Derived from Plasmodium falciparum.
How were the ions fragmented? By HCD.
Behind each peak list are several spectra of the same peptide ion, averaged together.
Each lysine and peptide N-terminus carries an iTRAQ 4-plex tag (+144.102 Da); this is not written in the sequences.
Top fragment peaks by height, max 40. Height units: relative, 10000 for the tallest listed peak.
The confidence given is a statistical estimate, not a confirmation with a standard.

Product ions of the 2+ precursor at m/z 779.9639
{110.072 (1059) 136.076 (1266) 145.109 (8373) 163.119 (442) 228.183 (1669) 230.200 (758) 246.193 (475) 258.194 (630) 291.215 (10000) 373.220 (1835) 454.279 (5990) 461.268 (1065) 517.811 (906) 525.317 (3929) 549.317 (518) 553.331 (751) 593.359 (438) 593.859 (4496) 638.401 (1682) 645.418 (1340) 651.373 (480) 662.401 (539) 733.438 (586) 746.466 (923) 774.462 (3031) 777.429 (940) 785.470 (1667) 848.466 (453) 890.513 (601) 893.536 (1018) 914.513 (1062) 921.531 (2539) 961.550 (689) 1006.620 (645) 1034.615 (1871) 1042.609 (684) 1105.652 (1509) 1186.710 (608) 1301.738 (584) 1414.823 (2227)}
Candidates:
- IDKEFLAYK, 0.99
PTMs: only the fixed ones
Molecular formula: C66[13C]9H119N14[15N]3O18
Theoretical neutral mass: 1557.9132 Da
Matched intensity: 85%
Backbone bonds with an ion: 8 of 8
What each peak is:
ion	m/z
Y immonium	136.076
intact tag	145.109
a1	230.200
b1	258.194
y1	291.215
b2	373.220
y2	454.279
b5^2	461.268
b6^2	517.811
y3	525.317
KEF internal	549.317
b7^2	553.331
y7^2	593.859
y4	638.401
b3	645.418
y8^2	651.373
KEFL internal	662.401
a4	746.466
b4	774.462
y5	785.470
a5	893.536
y6	914.513
b5	921.531
a6	1006.620
b6	1034.615
b7	1105.652
y7	1186.710
y8	1301.738